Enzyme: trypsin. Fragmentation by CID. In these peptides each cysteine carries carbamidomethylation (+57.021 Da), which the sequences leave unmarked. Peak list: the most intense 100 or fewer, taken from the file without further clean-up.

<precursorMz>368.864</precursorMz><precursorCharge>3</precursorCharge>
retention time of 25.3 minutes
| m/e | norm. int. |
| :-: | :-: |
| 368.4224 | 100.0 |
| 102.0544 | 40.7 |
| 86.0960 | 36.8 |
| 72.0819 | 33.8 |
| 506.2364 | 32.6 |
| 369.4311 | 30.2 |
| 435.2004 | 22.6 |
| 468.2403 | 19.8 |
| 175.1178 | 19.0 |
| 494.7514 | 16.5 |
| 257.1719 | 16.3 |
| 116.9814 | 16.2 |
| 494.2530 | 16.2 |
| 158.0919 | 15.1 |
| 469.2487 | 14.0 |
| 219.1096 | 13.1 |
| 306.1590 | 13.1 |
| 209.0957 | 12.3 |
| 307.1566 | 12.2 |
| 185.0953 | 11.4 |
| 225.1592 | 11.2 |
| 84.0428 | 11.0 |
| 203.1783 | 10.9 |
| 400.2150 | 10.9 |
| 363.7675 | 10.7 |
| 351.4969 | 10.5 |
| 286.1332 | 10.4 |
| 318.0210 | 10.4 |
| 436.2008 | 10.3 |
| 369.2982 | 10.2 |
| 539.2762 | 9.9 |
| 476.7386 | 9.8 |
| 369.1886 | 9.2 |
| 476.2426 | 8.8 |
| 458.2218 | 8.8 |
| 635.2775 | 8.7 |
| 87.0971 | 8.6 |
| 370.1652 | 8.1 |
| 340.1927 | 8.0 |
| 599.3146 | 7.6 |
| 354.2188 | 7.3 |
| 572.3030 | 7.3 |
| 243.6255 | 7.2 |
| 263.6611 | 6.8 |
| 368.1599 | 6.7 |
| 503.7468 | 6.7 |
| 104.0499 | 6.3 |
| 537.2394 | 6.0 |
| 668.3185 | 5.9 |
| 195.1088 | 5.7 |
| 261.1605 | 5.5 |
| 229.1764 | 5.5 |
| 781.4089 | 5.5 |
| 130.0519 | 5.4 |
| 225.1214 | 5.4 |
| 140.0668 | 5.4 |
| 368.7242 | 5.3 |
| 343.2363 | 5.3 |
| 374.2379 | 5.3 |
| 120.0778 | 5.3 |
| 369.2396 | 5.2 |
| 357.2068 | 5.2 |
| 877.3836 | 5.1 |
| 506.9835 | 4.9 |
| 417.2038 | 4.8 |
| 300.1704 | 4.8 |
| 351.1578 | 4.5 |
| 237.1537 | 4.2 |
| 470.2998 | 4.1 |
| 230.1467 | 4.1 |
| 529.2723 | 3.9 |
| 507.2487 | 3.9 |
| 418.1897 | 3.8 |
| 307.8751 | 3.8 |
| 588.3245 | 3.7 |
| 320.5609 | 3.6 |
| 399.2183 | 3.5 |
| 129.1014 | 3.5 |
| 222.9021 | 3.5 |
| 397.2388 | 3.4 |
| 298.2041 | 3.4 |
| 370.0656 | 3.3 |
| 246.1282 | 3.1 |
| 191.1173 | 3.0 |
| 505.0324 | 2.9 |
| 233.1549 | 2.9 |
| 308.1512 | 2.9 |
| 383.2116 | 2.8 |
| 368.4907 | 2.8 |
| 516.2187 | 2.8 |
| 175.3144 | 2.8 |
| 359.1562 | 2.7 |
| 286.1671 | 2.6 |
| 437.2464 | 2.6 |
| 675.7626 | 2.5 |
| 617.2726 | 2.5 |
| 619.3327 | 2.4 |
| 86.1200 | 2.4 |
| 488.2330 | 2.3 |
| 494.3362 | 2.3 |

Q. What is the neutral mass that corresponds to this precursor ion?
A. 1103.570 Da. Working: subtract the proton mass 1.00728 from the m/z, then multiply by 3.

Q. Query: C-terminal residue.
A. R, that is, arginine.

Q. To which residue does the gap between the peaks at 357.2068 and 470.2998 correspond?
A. A gap of 113.0930 fits leucine or isoleucine (L/I), residue mass 113.0841.

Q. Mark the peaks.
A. y1+ +R 175.1178 | y2+ +M 306.1590 | y3+ +E 435.2004 | y4+ +A 506.2364 | y5+ +E 635.2775 | b3+ +VKE 357.2068 | b4+ +I 470.2998 | b5++ +E 300.1704 | b7++ +AE 400.2150 | y1-NH3+ 158.0919 | y3-H2O++ 209.0957 | y4-H2O+ 488.2330 | y5-H2O+ 617.2726 | y8-H2O++ 494.2530 | y8-NH3++ 494.7514 | b3-NH3+ 340.1927 | b7-H2O+ 781.4089 | immonium V 72.0819 | immonium E-H2O 84.0428 | immonium L/I 86.0960 | immonium E 102.0544 | immonium M 104.0499 | y3+ 13C 436.2008

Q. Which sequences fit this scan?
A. VKEIEAEMR, high, 99%

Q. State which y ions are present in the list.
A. y1, y2, y3, y4 and y5.

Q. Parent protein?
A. Large ribosomal subunit protein eL43 (rpl37AR, I3R290), residues 27 to 35.

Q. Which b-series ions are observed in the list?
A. b3, b4, b5 and b7.

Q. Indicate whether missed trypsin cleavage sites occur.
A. Total missed: 1 (after K2).